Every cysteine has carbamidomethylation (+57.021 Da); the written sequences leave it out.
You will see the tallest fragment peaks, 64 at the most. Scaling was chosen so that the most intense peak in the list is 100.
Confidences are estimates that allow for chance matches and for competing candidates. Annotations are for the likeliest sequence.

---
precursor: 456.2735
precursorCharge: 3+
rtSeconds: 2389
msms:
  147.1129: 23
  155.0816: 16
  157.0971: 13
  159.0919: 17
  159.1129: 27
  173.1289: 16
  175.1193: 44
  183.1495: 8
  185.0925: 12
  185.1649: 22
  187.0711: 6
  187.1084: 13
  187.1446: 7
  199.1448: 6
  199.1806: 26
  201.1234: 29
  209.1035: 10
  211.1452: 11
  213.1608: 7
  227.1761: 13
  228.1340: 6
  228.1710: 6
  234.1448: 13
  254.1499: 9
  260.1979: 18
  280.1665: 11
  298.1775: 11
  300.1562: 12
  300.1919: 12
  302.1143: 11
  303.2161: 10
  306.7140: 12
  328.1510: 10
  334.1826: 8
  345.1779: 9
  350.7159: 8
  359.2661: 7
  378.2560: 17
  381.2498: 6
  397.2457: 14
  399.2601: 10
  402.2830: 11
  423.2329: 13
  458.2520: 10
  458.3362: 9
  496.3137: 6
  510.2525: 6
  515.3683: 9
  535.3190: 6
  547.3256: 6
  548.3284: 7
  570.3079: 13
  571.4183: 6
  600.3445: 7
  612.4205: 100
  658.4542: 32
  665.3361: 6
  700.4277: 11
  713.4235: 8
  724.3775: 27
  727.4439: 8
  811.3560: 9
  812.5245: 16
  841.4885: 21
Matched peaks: 175.1193: y1+ +R; 303.2161: y2+ +K; 402.2830: y3+ +V; 515.3683: y4+ +L; 612.4205: y5+ +P; 306.7140: y5++; 727.4439: y6+ +D; 841.4885: y7+ +N; 227.1761: b2+ +IL; 199.1806: a2+; 300.1562: internal LAD
Proposed peptide: ILADINDPLVKR (99%)
Elemental formula: C61H107N17O18
Monoisotopic mass: 1365.7980 Da
Precursor mass error: +0.5 ppm
Explained intensity: 30%
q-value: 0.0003
From protein: Large ribosomal subunit protein mL38 (MMYC01_200680, A0A175WDH3)
Taxon: Madurella mycetomatis
Measured neutral mass: 1365.799 Da
Probable second peptide in the scan: VGPSIVVLK [z=2] - 147.1129: y1+; 157.0971: b2+; 254.1499: b3+; 260.1979: y2+; 359.2661: y3+; 458.3362: y4+; 571.4183: y5+; 658.4542: y6+; 812.5245: y8+

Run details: The biological source of the sample is Madurella mycetomatis. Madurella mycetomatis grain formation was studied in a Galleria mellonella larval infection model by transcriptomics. Mycelia grown 7 days in iron-deplete medium, ground in liquid nitrogen, SDS lysis, FASP tryptic digest; 250 ng peptides on Dionex RSLCnano with Q Exactive, 2 h 13 min gradient, Top15 DDA; Proteome Discoverer search. Recorded for this sample: strain: MM55; material: mycelia; treatment: iron limitation; time: 7 days; medium: iron-deplete yeast nitrogen base with glucose and glutamine, pH 6.5; extract: SDS lysate, FASP tryptic digest. The sample was digested using trypsin. How were the spectra acquired? On Q Exactive, using HCD.